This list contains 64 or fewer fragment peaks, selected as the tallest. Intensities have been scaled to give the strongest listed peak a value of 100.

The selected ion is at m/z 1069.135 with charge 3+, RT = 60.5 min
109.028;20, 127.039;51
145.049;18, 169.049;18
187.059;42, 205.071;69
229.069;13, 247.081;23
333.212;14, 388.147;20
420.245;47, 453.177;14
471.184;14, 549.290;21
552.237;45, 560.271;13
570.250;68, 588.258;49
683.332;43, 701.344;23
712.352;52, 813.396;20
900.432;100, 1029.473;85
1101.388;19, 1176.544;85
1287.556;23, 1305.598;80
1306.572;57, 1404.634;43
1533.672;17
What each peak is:
ion	m/z
y3	333.212
y4	420.245
y5	549.290
y6	712.352
y7	813.396
y8	900.432
y9	1029.473
y10	1176.544
y11	1305.598
y12	1404.634
y13	1533.672
b5	388.147
b7	588.258
b8	701.344
y11-H2O	1287.556
b6-H2O	471.184
b7-H2O	570.250
b8-H2O	683.332
a7	560.271
Interpretation: GGGDTTVIGGPSGDDGGNSAEVEFESTYESSVK
Certainty: 90%
Matched intensity: 68% | Order not shown by the fragments: G1-T5, T6-V7, G9-A20, S31-K33

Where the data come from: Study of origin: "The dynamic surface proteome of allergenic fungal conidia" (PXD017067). The sample was digested using trypsin. The instrument was Q Exactive.